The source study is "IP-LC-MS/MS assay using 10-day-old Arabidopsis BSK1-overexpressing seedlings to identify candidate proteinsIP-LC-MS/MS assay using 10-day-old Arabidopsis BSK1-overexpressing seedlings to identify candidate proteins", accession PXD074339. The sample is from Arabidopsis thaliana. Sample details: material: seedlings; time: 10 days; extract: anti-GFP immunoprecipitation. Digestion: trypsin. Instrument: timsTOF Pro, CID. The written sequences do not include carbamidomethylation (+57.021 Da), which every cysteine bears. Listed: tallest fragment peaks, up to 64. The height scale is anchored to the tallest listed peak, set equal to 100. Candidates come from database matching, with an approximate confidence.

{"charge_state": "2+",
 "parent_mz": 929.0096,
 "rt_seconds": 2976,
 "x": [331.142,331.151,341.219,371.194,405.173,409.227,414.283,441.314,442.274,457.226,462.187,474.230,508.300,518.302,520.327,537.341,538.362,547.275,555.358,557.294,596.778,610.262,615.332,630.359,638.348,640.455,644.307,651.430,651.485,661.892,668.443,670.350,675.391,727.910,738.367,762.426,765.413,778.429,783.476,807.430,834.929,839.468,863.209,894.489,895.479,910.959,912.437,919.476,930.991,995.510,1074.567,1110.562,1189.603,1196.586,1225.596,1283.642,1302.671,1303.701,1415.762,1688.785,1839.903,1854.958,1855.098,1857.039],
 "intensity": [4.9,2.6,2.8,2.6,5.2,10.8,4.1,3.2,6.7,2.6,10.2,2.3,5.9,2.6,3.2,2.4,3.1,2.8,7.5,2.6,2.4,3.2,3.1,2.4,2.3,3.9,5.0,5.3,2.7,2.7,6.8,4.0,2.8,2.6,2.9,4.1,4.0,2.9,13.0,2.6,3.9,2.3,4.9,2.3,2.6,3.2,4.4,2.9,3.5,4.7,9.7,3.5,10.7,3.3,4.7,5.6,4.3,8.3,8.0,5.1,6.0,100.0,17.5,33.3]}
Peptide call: ILTNLLDPNTSITQASR (0.90)
Modified residues: none; Chemical formula: C79H137N23O28; Theoretical neutral mass: 1856.0003 Da; Mass error: +2.3 ppm; Matched intensity: 29%; Backbone bonds with an ion: 7 of 16; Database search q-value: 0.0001
Annotation:
  1857.039 parent
  783.476 b7
  1189.603 y11
  1074.567 y10
  1415.762 y13
  555.358 b5
  668.443 b6
  442.274 b4
  651.430 b6-NH3
  1302.671 y12
  762.426 y7
  765.413 y14²⁺
  675.391 y6
  807.430 y15-NH3²⁺
  537.341 b5-H2O